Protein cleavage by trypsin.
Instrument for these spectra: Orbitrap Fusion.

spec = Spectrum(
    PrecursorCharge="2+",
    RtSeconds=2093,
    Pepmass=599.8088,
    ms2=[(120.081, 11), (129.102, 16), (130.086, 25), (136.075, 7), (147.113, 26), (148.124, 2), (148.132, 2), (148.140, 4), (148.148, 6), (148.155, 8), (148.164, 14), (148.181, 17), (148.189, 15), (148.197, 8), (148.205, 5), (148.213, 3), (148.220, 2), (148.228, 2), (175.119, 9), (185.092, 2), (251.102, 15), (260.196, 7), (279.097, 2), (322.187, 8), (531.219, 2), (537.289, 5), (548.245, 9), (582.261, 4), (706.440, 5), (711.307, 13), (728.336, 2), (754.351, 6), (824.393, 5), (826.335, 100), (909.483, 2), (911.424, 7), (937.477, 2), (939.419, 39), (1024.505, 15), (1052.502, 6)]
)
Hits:
1. DYFREDLIK: 99%
PTMs: none
Theoretical neutral mass: 1197.6030 Da
Observed mass: 1197.603 Da
Peak labels: 147.113 y1 | 260.196 y2 | 279.097 b2 | 582.261 b4 | 711.307 b5 | 826.335 b6 | 939.419 b7 | 1052.502 b8 | 129.102 y1-H2O | 130.086 y1-NH3 | 251.102 a2 | 911.424 a7 | 1024.505 a8 | 548.245 int FRED | 120.081 F immonium | 136.075 Y immonium